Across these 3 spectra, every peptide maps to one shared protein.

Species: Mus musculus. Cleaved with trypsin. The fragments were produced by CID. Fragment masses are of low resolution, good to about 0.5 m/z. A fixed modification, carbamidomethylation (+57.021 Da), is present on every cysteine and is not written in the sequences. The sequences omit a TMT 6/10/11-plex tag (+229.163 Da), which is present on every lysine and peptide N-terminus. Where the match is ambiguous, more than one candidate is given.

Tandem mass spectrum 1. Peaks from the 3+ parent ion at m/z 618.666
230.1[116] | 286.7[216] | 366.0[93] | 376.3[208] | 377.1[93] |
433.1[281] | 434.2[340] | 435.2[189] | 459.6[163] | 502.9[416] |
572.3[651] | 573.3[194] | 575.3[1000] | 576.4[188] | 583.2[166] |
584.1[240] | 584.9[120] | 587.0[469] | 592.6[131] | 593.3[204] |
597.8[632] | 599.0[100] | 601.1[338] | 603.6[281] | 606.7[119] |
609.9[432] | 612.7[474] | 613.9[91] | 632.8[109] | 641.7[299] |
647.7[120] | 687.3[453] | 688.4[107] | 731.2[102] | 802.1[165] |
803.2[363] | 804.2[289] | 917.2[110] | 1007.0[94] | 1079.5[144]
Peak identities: 376.3: y1, 572.3: y3, 286.7: y3^2+, 687.3: y4, 1079.5: y8, 917.2: b7, 459.6: b7^2+, 502.9: b8^2+, 641.7: b10^2+, 632.8: b10-H2O^2+, 584.1: b9^2+ or y9^2+, 612.7: precursor-H2O^3+, 573.3: y3 13C, 688.4: y4 13C
First choice: CQVASAASYDPVK
How sure: confident

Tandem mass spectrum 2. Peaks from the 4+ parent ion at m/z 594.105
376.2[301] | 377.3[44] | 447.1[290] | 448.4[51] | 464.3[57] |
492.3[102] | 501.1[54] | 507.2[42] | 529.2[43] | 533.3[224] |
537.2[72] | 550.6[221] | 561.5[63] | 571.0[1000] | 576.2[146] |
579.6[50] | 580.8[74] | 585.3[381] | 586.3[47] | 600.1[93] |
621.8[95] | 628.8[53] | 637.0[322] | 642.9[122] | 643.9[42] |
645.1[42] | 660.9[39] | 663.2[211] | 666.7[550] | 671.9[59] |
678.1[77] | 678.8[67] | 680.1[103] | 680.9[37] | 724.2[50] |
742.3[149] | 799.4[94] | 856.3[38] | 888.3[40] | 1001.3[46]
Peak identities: 376.2: y1, 447.1: y2, 576.2: y3, 663.2: y4, 637.0: y10^2+, 550.6: b6^2+, 621.8: b8^2+, 742.3: b10^2+, 799.4: b11^2+, 377.3: y1 13C
First choice: KAEALEAAIQNLSEAK
How sure: confident

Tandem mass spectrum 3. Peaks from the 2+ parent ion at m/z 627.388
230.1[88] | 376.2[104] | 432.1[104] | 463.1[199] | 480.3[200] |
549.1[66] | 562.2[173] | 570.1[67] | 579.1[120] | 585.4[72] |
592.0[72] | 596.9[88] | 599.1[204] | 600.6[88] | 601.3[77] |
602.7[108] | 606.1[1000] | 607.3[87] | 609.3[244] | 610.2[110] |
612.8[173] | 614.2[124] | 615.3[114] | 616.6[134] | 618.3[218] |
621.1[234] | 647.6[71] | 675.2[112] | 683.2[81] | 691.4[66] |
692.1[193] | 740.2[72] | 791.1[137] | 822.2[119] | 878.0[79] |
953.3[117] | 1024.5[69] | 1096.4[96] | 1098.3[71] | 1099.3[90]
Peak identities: 376.2: y1, 463.1: y2, 562.2: y3, 675.2: y4, 822.2: y5, 953.3: y6, 432.1: b2, 579.1: b3, 692.1: b4, 791.1: b5, 618.3: precursor-H2O^2+
First choice: AMFLVSK
How sure: confident

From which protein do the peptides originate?
Anaphase-promoting complex subunit 5 (Anapc5, Q8BTZ4).

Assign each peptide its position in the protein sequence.
AMFLVSK (648-654), CQVASAASYDPVK (655-667), KAEALEAAIQNLSEAK (668-683).

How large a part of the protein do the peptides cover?
36 of 740 residues (5%).